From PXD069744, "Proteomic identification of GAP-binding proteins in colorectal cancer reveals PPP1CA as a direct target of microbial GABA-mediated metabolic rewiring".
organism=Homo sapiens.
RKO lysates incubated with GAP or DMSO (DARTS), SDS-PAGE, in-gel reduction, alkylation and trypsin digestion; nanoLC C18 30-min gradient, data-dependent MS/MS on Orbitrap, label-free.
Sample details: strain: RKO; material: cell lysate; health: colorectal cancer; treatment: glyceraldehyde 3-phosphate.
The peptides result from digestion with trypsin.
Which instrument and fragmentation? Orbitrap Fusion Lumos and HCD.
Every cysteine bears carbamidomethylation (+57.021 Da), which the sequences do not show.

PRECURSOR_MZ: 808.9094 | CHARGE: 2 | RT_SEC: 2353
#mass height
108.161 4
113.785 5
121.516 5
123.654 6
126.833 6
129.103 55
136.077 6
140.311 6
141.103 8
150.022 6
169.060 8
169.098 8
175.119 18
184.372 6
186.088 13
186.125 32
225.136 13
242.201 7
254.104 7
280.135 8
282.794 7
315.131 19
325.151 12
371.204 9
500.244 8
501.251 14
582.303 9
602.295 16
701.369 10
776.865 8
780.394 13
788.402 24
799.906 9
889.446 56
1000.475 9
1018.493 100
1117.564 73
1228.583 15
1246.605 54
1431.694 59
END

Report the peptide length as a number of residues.
Length: 14 residues.

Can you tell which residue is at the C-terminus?
The residue is arginine (R).

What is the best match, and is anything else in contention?
GKGQEVETSVTYYR [confident]

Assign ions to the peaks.
175.119	y1
501.251	y3
602.295	y4
701.369	y5
788.402	y6
889.446	y7
1018.493	y8
1117.564	y9
1246.605	y10
1431.694	y12
780.394	y13²⁺
186.125	b2
371.204	b4
500.244	b5
1000.475	y8-H2O
1228.583	y10-H2O
169.098	b2-NH3
225.136	b3-H2O
582.303	b6-NH3
799.906	p-H2O²⁺
186.088	int GQ
315.131	int GQE
136.077	Imm-Y